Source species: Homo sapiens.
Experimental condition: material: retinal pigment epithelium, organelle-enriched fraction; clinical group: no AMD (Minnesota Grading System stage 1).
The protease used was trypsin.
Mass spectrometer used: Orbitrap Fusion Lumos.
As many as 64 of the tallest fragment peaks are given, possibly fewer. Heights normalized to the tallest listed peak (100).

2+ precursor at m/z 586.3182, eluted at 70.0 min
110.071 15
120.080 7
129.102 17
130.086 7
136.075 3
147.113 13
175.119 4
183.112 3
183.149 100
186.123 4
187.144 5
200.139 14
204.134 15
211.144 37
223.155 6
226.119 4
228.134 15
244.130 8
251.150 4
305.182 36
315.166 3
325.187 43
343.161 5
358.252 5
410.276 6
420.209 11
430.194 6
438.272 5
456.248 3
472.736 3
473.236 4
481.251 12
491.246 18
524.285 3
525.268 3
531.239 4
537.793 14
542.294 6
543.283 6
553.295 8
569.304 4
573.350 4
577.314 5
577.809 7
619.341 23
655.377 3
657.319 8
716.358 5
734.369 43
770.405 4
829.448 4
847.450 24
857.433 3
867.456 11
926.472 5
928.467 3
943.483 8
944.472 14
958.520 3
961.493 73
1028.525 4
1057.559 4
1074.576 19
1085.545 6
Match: PLNIDKADTGK
Probability correct: 99%
Also possible: none
Mods: none
Formula: C50H86N14O18
Monoisotopic mass: 1170.6245 Da
Error: -2.2 ppm
Measured neutral mass: 1170.622 Da
Specificity: one end was not made by the enzyme
Annotation:
147.11,y1
204.13,y2
305.18,y3
420.21,y4
491.25,y5
619.34,y6
734.37,y7
847.45,y8
961.49,y9
481.25,y9++
1074.58,y10
537.79,y10++
211.14,b2
325.19,b3
438.27,b4
553.30,b5
867.46,b8
129.10,y1-H2O
130.09,y1-NH3
186.12,y2-H2O
473.24,y5-H2O
716.36,y7-H2O
829.45,y8-H2O
943.48,y9-H2O
944.47,y9-NH3
472.74,y9-NH3++
1057.56,y10-NH3
183.15,a2
410.28,a4
577.31,precursor-H2O++
577.81,precursor-NH3++
200.14,internal KA
228.13,internal LN
244.13,internal DK
315.17,internal DKA
343.16,internal NID
430.19,internal DKAD
456.25,internal LNID